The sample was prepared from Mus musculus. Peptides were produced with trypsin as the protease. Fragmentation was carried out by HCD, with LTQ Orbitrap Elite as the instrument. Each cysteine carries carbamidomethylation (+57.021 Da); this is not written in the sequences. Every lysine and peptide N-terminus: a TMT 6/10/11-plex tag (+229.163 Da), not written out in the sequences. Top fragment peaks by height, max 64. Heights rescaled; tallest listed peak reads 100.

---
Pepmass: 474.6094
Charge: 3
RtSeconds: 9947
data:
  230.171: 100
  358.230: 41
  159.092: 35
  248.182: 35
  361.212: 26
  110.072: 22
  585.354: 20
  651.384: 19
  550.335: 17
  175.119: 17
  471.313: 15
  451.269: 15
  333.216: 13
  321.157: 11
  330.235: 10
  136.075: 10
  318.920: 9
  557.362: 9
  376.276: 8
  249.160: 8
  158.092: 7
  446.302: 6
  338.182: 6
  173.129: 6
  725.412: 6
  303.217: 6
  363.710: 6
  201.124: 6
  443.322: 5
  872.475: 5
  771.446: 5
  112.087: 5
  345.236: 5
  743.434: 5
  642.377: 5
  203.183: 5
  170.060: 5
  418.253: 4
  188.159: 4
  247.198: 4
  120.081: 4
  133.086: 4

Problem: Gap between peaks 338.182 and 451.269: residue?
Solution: The match is leucine or isoleucine (L/I): gap 113.087, residue mass 113.084.

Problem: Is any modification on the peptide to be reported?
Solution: No, there is none to report.

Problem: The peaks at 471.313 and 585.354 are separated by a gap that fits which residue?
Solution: The spacing of 114.041 matches asparagine (N), whose residue mass is 114.043.

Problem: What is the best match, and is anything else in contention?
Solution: {"QINWTVLYR": 0.99}

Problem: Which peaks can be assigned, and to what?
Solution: 175.119 is y_1, 338.182 is y_2, 451.269 is y_3, 550.335 is y_4, 651.384 is y_5, 358.230 is b_1, 471.313 is b_2, 585.354 is b_3, 771.446 is b_4, 872.475 is b_5, 158.092 is y_1-NH3, 321.157 is y_2-NH3, 330.235 is a_1, 443.322 is a_2, 557.362 is a_3, 173.129 is int TV-CO, 201.124 is int TV, 112.087 is immonium R-NH3, 136.075 is immonium Y, 159.092 is immonium W, 230.171 is intact tag

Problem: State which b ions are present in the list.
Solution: b1, b2, b3, b4 and b5.

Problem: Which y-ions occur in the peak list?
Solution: y1, y2, y3, y4 and y5.

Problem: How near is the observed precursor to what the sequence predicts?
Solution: The mass error is +2.4 ppm, as the calculated m/z is 474.6083.